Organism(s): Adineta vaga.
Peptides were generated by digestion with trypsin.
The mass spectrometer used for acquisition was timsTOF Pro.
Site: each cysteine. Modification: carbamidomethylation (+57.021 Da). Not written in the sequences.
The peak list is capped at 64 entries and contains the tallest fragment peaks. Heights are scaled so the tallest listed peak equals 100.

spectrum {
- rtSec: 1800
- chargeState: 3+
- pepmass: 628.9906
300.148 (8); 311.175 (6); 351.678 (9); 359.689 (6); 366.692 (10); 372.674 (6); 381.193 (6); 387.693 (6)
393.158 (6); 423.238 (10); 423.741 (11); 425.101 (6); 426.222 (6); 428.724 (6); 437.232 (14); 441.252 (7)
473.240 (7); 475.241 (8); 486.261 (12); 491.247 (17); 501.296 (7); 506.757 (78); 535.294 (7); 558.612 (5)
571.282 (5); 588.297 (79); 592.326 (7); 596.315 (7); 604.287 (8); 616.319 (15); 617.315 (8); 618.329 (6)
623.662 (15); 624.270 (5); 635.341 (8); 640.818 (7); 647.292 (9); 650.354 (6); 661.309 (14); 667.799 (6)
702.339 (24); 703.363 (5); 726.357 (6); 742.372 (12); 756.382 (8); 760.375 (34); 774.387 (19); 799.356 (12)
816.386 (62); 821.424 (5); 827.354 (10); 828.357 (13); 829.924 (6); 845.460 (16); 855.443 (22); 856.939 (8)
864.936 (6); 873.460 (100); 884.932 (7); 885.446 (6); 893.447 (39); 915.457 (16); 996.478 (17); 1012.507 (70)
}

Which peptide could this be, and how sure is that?
- VGTN(+0.98)HHLIPVNNPETNK 95%

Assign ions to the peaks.
y6^2+ 351.678, b8-17^2+ 428.724, b8^2+ 437.232, y4-18 473.240, y4 491.247, int. HHLI 501.296, y9^2+ 506.757, b10^2+ 535.294, y5 588.297, b12-17^2+ 640.818, b6 647.292, y6 702.339, b7-18 742.372, b7 760.375, y7-17 799.356, y7 816.386, a8 845.460, b8-18 855.443, y15^2+ 864.936, b8 873.460, y16-17^2+ 884.932, y16^2+ 893.447, y8 915.457, y9 1012.507

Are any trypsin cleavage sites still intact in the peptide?
Count: 0.

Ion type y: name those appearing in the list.
y4, y5, y6, y7, y8, y9, y15 and y16.